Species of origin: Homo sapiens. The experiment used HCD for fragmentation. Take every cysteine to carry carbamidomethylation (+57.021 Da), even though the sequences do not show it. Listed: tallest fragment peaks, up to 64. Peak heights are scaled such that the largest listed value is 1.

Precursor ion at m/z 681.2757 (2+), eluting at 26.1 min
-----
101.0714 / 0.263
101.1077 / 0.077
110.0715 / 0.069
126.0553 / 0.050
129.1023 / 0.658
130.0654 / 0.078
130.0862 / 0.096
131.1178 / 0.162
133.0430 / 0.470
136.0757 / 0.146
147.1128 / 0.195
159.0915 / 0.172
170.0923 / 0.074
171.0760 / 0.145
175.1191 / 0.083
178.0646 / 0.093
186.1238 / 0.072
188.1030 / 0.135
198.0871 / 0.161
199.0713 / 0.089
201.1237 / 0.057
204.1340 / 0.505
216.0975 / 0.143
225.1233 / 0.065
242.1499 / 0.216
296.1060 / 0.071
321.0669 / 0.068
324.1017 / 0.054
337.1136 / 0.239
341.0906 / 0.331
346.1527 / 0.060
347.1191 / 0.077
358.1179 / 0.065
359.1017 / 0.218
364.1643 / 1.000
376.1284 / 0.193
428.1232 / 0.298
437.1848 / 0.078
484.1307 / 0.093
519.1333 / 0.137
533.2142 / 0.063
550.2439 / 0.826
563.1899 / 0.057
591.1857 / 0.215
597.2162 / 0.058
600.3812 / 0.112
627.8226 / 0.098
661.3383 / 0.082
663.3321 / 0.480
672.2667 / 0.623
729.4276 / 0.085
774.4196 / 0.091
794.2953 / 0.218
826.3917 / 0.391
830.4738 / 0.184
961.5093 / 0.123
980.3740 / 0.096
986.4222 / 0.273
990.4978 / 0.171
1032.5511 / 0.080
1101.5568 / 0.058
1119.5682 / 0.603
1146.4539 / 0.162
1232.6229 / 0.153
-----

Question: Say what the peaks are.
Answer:
m/z 147.1128: y1 +K
m/z 204.1340: y2 +G
m/z 364.1643: y3 +C
m/z 550.2439: y4 +W
m/z 663.3321: y5 +L
m/z 826.3917: y6 +Y
m/z 986.4222: y7 +C
m/z 1146.4539: y8 +C
m/z 216.0975: b2 +QS
m/z 376.1284: b3 +C
m/z 129.1023: y1-H2O
m/z 130.0862: y1-NH3
m/z 186.1238: y2-H2O
m/z 346.1527: y3-H2O
m/z 533.2142: y4-NH3
m/z 198.0871: b2-H2O
m/z 199.0713: b2-NH3
m/z 358.1179: b3-H2O
m/z 359.1017: b3-NH3
m/z 519.1333: b4-NH3
m/z 794.2953: b6-H2O
m/z 980.3740: b7-H2O
m/z 101.0714: a1
m/z 188.1030: a2
m/z 672.2667: precursor-H2O(2+)
m/z 296.1060: int(CY-CO)
m/z 321.0669: int(CC)
m/z 324.1017: int(CY)
m/z 347.1191: int(WC)
m/z 437.1848: int(CYL)
m/z 484.1307: int(CCY)
m/z 597.2162: int(CCYL)
m/z 101.1077: imm. K
m/z 133.0430: imm. C(cam)
m/z 136.0757: imm. Y
m/z 159.0915: imm. W

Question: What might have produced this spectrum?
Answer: QSCCYLWCGK, probability 99%

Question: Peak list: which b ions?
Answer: b2 and b3.

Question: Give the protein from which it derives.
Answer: Villin-1 (VIL1, P09327), residues 551 to 560.

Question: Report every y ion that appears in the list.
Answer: y1, y2, y3, y4, y5, y6, y7 and y8.

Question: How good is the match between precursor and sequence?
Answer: By calculation the m/z is 681.2754, which means an error of +0.4 ppm.